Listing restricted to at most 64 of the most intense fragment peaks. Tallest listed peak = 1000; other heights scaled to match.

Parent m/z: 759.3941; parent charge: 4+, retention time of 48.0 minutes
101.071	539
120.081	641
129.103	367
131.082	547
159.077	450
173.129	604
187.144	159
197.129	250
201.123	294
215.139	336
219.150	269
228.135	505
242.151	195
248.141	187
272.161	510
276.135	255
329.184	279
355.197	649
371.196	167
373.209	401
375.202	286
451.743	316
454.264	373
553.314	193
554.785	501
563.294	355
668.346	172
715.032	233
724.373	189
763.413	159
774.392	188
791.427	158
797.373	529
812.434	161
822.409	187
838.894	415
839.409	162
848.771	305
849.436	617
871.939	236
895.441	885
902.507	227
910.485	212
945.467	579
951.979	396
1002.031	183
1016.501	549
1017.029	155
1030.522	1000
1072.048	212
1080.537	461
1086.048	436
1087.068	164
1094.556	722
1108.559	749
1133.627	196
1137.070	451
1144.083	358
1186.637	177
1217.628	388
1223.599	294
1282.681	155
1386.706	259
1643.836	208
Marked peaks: y4 (553.314); y5 +D (668.346); y6 +E (797.373); y9 +PTI (1108.559); y9++ (554.785); y10 +D (1223.599); y13++ +EKY (822.409); y14++ +V (871.939); y15++ +F (945.467); y17++ +GI (1030.522); y18++ +Q (1094.556); y19++ +V (1144.083); y20++ +F (1217.628); b2 +SA (159.077); b3 +L (272.161); b4 +T (373.209); y1-H2O (129.103); y18-NH3++ (1086.048); b4-H2O (355.197); b5-H2O (454.264); a2 (131.082); int. TV-CO (173.129); int. LT-CO (187.144); int. LT-H2O (197.129); int. TV (201.123); int. LT (215.139); int. VQ (228.135); int. QF-CO (248.141); int. QF (276.135); int. TVQ (329.184); int. VQF (375.202); immonium Q (101.071); immonium F (120.081)
Possible sequences:
1) SALTVQFVQGIFVEKYDPTIEDSYRK via the M+1 peak 0.90
Molecular formula: C139H213N33O43; Share of listed intensity explained: 61%; Backbone bonds with an ion: 15 of 25

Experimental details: The sample is from Homo sapiens. The digestion used trypsin. Fragmentation by HCD.